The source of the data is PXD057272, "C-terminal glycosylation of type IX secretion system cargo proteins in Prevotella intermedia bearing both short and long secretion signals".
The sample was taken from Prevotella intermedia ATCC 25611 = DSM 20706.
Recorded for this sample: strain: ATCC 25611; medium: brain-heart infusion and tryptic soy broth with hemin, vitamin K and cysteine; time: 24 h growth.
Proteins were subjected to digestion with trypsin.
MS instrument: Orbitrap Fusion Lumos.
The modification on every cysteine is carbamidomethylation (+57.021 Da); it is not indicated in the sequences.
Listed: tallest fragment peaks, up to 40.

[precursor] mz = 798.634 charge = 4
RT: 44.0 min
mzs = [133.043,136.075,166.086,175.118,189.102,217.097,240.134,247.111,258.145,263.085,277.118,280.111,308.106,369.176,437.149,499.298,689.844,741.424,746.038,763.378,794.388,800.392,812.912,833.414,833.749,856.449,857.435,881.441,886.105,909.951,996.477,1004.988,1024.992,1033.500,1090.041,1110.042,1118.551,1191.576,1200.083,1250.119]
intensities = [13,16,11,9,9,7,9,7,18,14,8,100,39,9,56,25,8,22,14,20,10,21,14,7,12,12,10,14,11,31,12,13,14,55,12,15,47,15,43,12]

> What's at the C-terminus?
Arginine, R.

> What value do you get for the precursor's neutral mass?
The expression (m/z − 1.00728) × 4 evaluates to 3190.507 Da.

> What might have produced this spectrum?
CFEVSAVYGLGW(+3.99)GHVFNHRDDLEPINR
Conf.: 90%

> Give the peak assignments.
175.118 [y1], 499.298 [y4], 741.424 [y6], 856.449 [y7], 689.844 [y11^2+], 763.378 [y12^2+], 812.912 [y13^2+], 881.441 [y14^2+], 909.951 [y15^2+], 1004.988 [y16^2+], 1033.500 [y17^2+], 1090.041 [y18^2+], 1118.551 [y19^2+], 746.038 [y19^3+], 1200.083 [y20^2+], 800.392 [y20^3+], 833.414 [y21^3+], 886.105 [y23^3+], 308.106 [b2], 437.149 [b3], 996.477 [y16-NH3^2+], 1024.992 [y17-NH3^2+], 1110.042 [y19-NH3^2+], 1191.576 [y20-NH3^2+], 133.043 [a1], 280.111 [a2], 240.134 [VSA-H2O internal], 258.145 [VSA internal], 277.118 [FE internal], 136.075 [immonium Y], 833.749 [y21^3+ M+1]

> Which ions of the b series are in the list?
b2 and b3.